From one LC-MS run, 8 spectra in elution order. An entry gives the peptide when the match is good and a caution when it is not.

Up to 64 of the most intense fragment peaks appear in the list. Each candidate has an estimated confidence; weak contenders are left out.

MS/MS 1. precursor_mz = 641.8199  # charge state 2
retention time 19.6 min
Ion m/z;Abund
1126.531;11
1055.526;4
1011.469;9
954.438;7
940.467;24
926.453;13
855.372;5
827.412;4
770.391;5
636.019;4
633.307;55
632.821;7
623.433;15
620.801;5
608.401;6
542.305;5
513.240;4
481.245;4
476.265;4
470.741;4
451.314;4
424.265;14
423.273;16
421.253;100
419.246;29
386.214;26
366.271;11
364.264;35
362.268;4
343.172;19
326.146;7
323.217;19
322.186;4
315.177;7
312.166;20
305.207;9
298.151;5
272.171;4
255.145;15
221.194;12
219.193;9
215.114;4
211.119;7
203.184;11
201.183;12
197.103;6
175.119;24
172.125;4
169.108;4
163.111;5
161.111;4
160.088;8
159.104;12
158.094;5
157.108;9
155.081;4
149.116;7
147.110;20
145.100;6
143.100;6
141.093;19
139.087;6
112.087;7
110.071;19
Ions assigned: y1 = 175.119 | y2 = 272.171 | y6 = 542.305 | y8 = 770.391 | y9 = 827.412 | y10 = 940.467 | y10++ = 470.741 | y12 = 1126.531 | b3 = 343.172 | b5 = 513.240 | b9 = 855.372 | b10 = 954.438 | b11 = 1011.469 | y1-H2O = 157.108 | y1-NH3 = 158.094 | y2-NH3 = 255.145 | y3-NH3 = 312.166 | b2-NH3 = 197.103 | b3-NH3 = 326.146 | a3 = 315.177 | a10 = 926.453 | precursor-H2O++ = 632.821 | precursor-NH3++ = 633.307 | imm. R-NH3 = 112.087
ID: RGEP(ox)GPMGGVGPR, probability 99%
Monoisotopic mass: 1281.6248 Da; Protein match: Putative collagen alpha-2(IV) chain-like (C7M84_013256, A0A3R7MSC2); Residues whose order the peaks leave open: G2-E3, P6-M7

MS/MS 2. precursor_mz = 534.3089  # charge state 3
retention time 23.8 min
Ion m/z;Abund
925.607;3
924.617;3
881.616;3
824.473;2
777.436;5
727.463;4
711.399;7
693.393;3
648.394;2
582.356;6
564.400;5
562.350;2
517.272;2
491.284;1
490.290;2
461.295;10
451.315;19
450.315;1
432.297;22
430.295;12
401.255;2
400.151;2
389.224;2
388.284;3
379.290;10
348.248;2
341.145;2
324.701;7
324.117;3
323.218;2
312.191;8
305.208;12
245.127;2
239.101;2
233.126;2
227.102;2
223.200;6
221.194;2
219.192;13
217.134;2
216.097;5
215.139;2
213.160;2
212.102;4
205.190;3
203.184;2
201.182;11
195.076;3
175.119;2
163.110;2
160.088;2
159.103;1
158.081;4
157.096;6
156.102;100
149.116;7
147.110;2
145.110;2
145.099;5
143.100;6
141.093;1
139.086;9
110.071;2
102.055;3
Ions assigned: y1 = 451.315 | y2 = 582.356 | y3 = 711.399 | y4 = 824.473 | b2 = 216.097 | b3 = 648.394 | b3++ = 324.701 | b4 = 777.436 | b4++ = 389.224 | y3-H2O = 693.393 | imm. E = 102.055
ID: TNK(itraq8)EIEMK(itraq8), probability 90%
Monoisotopic mass: 1599.9116 Da; Protein match: Putative myosin heavy chain, non-muscle-like (C7M84_023302, A0A3R7MQU7); Residues whose order the peaks leave open: T1-N2

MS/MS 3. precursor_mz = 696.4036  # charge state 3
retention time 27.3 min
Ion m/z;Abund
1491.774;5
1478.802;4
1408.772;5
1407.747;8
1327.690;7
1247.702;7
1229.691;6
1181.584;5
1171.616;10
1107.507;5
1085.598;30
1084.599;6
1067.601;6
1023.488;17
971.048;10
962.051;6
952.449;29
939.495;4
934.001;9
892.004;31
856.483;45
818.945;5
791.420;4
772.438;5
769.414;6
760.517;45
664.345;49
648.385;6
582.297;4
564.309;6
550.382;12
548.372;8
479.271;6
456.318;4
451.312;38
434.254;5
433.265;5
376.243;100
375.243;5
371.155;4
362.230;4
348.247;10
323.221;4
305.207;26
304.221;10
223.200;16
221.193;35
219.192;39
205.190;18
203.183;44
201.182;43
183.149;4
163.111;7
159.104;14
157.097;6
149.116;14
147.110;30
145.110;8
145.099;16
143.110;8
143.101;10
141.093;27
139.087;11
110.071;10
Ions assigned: y1 = 451.312 | y2 = 550.382 | y4 = 760.517 | y12++ = 772.438 | y14++ = 856.483 | b1 = 376.243 | b7++ = 479.271 | b11 = 1327.690 | b11++ = 664.345 | b13++ = 769.414 | b14++ = 818.945 | a1 = 348.247 | int. PSAD = 371.155 | int. PAGAER = 582.297
ID: (itraq8)-APAGAERPSADPIVK(itraq8), probability 65%

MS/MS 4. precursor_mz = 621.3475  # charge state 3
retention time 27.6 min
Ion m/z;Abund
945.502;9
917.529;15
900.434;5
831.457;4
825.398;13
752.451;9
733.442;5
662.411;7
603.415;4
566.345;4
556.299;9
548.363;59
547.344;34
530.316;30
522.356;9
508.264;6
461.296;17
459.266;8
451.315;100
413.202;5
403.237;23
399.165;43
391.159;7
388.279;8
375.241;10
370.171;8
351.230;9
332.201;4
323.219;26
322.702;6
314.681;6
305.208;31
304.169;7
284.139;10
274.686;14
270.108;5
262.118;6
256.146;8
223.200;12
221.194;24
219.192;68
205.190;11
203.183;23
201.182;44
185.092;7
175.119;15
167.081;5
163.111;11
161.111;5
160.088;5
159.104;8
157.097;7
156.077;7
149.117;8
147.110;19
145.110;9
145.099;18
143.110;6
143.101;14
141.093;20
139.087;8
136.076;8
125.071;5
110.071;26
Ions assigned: y1 = 451.315 | y2 = 548.363 | y2++ = 274.686 | y3 = 662.411 | y4 = 733.442 | y6 = 917.529 | y6++ = 459.266 | b2 = 547.344 | b3++ = 322.702 | b5 = 945.502 | y7-NH3++ = 508.264 | b2-NH3 = 530.316 | int. PSAN = 370.171 | int. K(itraq8)PWD = 831.457 | cleaved tag = 305.208
ID: NK(itraq8)PWDPSANPK(itraq8), probability 99%
Monoisotopic mass: 1861.0308 Da; Protein match: Putative arylsulfatase B (C7M84_019351, A0A3R7LZ14); Residues whose order the peaks leave open: N1-K2, W4-D5, P6-S7

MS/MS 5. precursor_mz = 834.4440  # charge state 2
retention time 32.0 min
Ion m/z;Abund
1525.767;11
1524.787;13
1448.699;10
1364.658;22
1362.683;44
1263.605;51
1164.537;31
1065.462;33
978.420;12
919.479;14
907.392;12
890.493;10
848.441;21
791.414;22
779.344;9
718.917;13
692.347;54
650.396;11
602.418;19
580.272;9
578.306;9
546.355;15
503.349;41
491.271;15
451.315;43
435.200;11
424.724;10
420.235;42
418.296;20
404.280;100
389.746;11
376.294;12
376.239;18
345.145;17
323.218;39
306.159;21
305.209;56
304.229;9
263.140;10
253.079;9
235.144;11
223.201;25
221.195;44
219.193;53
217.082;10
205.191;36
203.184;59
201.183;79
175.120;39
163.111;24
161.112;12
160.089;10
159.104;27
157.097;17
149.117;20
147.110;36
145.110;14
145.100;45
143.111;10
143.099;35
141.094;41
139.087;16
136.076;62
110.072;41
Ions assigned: y1 = 175.120 | y2 = 306.159 | y3 = 435.200 | y7 = 779.344 | y9 = 907.392 | y10 = 978.420 | y11 = 1065.462 | y12 = 1164.537 | y13 = 1263.605 | b1 = 404.280 | b2 = 503.349 | b3 = 602.418
ID: (itraq8)-VVVSAGASGAEEMR picked at isotope +1, probability 99%
Monoisotopic mass: 1665.8663 Da; Protein match: Putative integrin alpha-PS4-like isoform X1 (C7M84_016967, A0A3R7M202); Residues whose order the peaks leave open: G6-A7, S8-E11

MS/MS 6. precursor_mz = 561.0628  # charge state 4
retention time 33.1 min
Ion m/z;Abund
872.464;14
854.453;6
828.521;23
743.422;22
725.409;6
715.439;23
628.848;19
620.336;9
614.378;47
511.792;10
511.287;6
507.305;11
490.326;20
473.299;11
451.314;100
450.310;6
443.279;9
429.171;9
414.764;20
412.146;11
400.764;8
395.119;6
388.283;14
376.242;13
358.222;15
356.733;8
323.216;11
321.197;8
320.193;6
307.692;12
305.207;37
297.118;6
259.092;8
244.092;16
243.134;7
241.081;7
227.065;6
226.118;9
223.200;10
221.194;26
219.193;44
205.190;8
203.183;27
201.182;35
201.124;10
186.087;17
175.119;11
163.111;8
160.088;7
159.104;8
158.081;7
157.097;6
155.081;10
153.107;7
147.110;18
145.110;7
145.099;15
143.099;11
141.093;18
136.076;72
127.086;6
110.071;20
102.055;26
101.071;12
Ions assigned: y1 = 451.314 | y2 = 614.378 | y2++ = 307.692 | y3 = 743.422 | y4 = 872.464 | b2 = 490.326 | b5 = 715.439 | b5++ = 358.222 | b6 = 828.521 | b6++ = 414.764 | b7++ = 443.279 | b8++ = 507.305 | b10++ = 628.848 | y3-H2O = 725.409 | y4-H2O = 854.453 | b2-NH3 = 473.299 | b10-NH3++ = 620.336 | int. GP-CO = 127.086 | int. GP = 155.081 | int. GQ = 186.087 | int. PGA = 226.118 | int. EE-H2O = 241.081 | int. LE = 243.134 | int. QD = 244.092 | int. EE = 259.092 | int. GQQD = 429.171 | imm. Q = 101.071 | imm. E = 102.055 | imm. Y = 136.076
ID: (itraq8)-KGPGALGQQDLEEYK(itraq8), probability 75%; K(itraq8)GPGALGQQDLEEYK(itraq8), probability 20%
Too few site-determining ions to place the modification firmly.
Protein match: Angiotensin-converting enzyme (C7M84_002895, A0A3R7PPB7)

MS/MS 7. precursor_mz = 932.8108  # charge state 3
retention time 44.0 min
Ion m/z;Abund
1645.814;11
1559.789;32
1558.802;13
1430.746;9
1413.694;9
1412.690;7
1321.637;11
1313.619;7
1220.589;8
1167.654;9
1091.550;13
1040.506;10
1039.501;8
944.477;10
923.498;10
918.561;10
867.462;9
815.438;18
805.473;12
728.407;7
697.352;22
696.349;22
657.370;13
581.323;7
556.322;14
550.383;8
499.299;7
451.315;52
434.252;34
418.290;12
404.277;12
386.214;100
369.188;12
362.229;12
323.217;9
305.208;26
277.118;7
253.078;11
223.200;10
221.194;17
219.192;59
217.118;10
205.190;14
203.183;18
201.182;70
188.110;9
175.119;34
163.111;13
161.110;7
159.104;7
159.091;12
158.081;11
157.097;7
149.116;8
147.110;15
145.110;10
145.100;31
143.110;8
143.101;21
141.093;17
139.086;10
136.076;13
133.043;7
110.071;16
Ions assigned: y1 = 175.119 | y3 = 386.214 | y4 = 499.299 | y5 = 556.322 | y6 = 657.370 | y7 = 728.407 | y8 = 815.438 | y9 = 944.477 | y10 = 1091.550 | y11 = 1220.589 | y12 = 1321.637 | b5 = 805.473 | b6 = 918.561 | y3-NH3 = 369.188
ID: (itraq8)-KTEAALGGADSGLTEFESATGIPNR, probability 80%; K(itraq8)TEAALGGADSGLTEFESATGIPNR, probability 15%
Too few site-determining ions to place the modification firmly.

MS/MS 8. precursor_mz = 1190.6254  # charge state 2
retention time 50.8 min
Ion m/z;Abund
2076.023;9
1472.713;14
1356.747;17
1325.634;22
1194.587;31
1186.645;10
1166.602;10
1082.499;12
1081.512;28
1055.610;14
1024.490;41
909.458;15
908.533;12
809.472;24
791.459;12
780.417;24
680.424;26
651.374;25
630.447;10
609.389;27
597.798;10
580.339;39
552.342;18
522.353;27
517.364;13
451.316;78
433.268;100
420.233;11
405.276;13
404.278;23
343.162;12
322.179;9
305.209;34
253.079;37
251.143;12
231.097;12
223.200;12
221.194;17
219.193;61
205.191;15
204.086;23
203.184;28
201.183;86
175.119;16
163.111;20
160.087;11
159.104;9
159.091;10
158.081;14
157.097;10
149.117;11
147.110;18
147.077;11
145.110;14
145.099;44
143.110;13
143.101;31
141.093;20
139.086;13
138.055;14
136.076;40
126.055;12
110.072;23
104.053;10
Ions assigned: y1 = 451.316 | y2 = 522.353 | y3 = 609.389 | y4 = 680.424 | y5 = 809.472 | y6 = 908.533 | y7 = 1055.610 | y8 = 1186.645 | y10 = 1356.747 | b1 = 433.268 | b2 = 580.339 | b3 = 651.374 | b4 = 780.417 | b5 = 909.458 | b6 = 1024.490 | b7 = 1081.512 | b8 = 1194.587 | b9 = 1325.634 | b10 = 1472.713 | y5-H2O = 791.459 | a1 = 405.276 | a2 = 552.342 | a8 = 1166.602 | imm. M = 104.053
ID: (itraq8)-QFAEEN(deam)GLMFVEASAK(itraq8), probability 99%
Monoisotopic mass: 2379.2242 Da; Protein match: Rab14 (C7M84_016385, A0A3R7LX90); Residues whose order the peaks leave open: none

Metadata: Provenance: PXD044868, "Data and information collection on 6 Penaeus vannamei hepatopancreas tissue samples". Biological source: Penaeus vannamei. Proteins were digested with trypsin. The measurements were made on Q Exactive HF.